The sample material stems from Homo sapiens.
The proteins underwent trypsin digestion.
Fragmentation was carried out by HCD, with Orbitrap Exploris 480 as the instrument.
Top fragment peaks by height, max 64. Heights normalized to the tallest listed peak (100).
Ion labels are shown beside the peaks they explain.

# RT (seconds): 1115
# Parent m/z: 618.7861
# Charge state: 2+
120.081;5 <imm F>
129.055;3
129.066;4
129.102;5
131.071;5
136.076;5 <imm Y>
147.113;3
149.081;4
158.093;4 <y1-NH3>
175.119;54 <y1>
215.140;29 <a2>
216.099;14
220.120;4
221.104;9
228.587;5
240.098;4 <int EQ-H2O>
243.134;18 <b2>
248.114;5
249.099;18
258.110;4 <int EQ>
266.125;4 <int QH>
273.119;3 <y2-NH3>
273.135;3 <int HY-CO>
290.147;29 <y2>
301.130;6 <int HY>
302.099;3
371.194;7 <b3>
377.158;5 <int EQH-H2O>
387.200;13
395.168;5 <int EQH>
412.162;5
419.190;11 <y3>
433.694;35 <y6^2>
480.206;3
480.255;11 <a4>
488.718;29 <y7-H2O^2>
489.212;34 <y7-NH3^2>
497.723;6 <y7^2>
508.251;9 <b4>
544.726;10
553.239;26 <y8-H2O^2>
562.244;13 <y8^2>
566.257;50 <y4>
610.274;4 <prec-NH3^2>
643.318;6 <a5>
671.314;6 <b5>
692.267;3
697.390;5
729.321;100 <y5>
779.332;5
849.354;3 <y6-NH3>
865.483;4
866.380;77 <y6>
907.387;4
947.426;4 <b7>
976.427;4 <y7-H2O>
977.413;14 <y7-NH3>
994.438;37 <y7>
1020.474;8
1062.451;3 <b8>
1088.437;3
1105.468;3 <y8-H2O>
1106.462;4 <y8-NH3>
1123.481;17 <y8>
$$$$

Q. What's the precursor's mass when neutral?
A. From (m/z − 1.00728) × 2 we get 1235.558 Da.

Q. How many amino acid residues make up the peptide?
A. Its length is 9 residues.

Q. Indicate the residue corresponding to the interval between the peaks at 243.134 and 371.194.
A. Measured gap 128.060 versus residue mass 128.059: a match to glutamine (Q).

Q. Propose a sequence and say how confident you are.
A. IEQHYFEDR, very strong, 99%

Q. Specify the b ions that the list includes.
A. b2, b3, b4, b5, b7 and b8.